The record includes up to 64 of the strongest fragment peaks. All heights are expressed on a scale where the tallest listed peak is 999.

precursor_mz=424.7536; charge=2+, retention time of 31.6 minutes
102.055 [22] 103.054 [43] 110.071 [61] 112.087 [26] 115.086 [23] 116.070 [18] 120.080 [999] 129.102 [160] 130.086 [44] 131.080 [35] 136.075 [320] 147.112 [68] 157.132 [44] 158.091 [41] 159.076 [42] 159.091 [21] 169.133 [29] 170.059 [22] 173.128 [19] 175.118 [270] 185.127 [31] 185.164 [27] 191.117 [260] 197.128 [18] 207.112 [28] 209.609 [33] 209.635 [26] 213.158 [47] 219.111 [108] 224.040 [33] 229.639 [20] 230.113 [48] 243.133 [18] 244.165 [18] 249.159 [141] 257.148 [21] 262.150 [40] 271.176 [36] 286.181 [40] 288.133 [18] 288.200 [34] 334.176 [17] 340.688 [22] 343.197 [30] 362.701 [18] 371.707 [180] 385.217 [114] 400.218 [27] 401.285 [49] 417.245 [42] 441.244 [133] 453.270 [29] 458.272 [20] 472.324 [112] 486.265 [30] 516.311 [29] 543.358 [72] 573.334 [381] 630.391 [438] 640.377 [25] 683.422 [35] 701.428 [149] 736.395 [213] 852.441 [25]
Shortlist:
  FASAALIR | confident
Mods: none
Formula: C39H65N11O10
Cleavages seen: 7 of 7
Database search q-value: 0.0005
Observed mass: 847.493 Da
Order taken from the database: none
What each peak is:
imm. R-NH3	112.087
imm. F	120.080
internal-AS-CO	131.080
internal-AL-CO	157.132
y1-NH3	158.091
internal-AS	159.076
y1	175.118
internal-AL	185.127
a2	191.117
b2	219.111
internal-ASA	230.113
y2-NH3	271.176
b3-H2O	288.133
y2	288.200
internal-SAAL	343.197
y3	401.285
y4	472.324
y5	543.358
y6	630.391
y7-H2O	683.422
y7	701.428

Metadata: Proteolysis: trypsin. The experiment used Q Exactive HF as its mass spectrometer.